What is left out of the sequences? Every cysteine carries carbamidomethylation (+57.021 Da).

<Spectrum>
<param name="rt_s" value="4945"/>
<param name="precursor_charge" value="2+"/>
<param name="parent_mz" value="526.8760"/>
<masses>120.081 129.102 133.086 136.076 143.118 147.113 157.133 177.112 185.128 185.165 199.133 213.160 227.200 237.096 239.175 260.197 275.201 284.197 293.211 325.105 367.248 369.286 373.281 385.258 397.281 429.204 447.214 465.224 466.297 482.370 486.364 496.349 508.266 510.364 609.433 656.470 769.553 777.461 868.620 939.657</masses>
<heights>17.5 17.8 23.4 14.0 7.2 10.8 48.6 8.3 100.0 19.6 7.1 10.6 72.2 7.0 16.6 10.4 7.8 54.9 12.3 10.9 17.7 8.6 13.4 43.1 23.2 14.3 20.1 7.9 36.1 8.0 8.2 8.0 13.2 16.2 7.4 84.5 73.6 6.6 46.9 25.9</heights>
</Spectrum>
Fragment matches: y1 147.113, y2 260.197, y3 373.281, y4 486.364, y6 656.470, y7 769.553, y8 868.620, y9 939.657, b2 185.128, b3 284.197, b4 397.281, y1-H2O 129.102, a2 157.133, a4 369.286, int(VL-CO) 185.165, int(VL) 213.160
First choice: LAVLGLLLLK
ID confidence: 99%
Error: +0.5 ppm | Intensity explained: 58% | Backbone bonds with an ion: 8 of 9

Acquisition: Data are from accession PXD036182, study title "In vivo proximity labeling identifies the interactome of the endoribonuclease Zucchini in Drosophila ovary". The sample is from Drosophila melanogaster. Experimental condition: material: ovary; genotype: transgenic Zucchini-TurboID; treatment: bait: Zucchini-TurboID; extract: streptavidin-enriched biotinylated peptides. The proteins had been digested by trypsin. The fragmentation method was HCD, and the measurements were made on Orbitrap Eclipse.